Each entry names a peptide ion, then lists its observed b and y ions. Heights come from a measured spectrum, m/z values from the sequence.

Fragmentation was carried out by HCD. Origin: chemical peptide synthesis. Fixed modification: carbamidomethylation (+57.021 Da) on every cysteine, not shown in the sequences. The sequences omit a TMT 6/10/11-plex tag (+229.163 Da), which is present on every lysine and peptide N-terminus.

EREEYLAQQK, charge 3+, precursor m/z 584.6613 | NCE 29
(624.825 999) = b8^2+
(560.795 841) = b7^2+
(504.334 683) = y2
(525.277 579) = b6^2+
(632.393 526) = y3
(703.430 526) = y4
(376.276 473) = y1
(688.854 473) = b9^2+
(387.203 368) = b4^2+
(468.735 210) = b5^2+
(979.577 158) = y6
(1049.547 158) = b6
(1120.584 158) = b7
(316.700 105) = y3^2+
(322.682 53) = b3^2+

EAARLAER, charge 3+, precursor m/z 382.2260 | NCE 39
(175.119 999) = y1
(430.250 619) = b2
(375.199 599) = y3
(488.283 519) = y4
(393.733 450) = y7^2+
(329.198 410) = b4^2+
(359.213 380) = b1
(501.287 340) = b3
(485.780 180) = b7^2+
(421.258 150) = b6^2+
(304.162 120) = y2
(385.740 70) = b5^2+
(358.214 40) = y6^2+
(322.696 30) = y5^2+

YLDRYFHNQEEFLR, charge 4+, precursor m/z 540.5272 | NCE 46
(175.119 999) = y1
(389.226 290) = b4^2+
(544.292 220) = b6^2+
(435.271 170) = y3
(288.203 140) = y2
(564.314 140) = y4
(621.345 140) = b3
(393.234 120) = b1
(470.758 90) = b5^2+
(612.822 90) = b7^2+
(693.357 80) = y5
(506.318 60) = b2
(669.843 50) = b8^2+
(446.898 40) = b8^3+
(821.415 30) = y6

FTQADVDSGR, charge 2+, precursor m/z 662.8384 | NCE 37
(319.172 999) = y3
(792.409 470) = b5
(533.268 380) = y5
(1006.504 260) = b7
(377.239 200) = b1
(175.119 190) = y1
(606.345 130) = b3
(948.438 130) = y9
(478.286 100) = b2
(677.382 80) = b4
(719.332 60) = y7
(434.199 50) = y4
(891.477 50) = b6
(232.140 40) = y2
(648.295 40) = y6
(847.390 40) = y8
(1093.536 20) = b8

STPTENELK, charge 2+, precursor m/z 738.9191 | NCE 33
(1059.588 999) = y7
(418.250 739) = b2
(376.276 490) = y1
(317.202 390) = b1
(489.360 340) = y2
(988.478 340) = b7
(732.445 290) = y4
(745.393 220) = b5
(1101.562 200) = b8
(1160.636 200) = y8
(618.402 130) = y3
(530.298 110) = y7^2+
(859.436 100) = b6
(962.536 100) = y6
(861.488 90) = y5
(580.822 80) = y8^2+
(616.350 80) = b4

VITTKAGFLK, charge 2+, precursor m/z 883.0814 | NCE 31
(376.276 999) = y1
(329.239 919) = b1
(718.966 879) = y9^2+
(1323.840 739) = y8
(442.323 699) = b2
(1436.924 679) = y9
(693.450 589) = y4
(764.487 579) = y5
(1389.887 549) = b9
(1072.713 470) = b6
(1001.676 450) = b5
(662.424 390) = y8^2+
(489.360 350) = y2
(1222.792 350) = y7
(1276.803 340) = b8
(695.447 290) = b9^2+
(543.370 280) = b3
(1121.745 250) = y6
(611.900 220) = y7^2+
(644.418 200) = b4
(638.905 170) = b8^2+
(1129.734 120) = b7
(636.428 110) = y3
(561.376 90) = y6^2+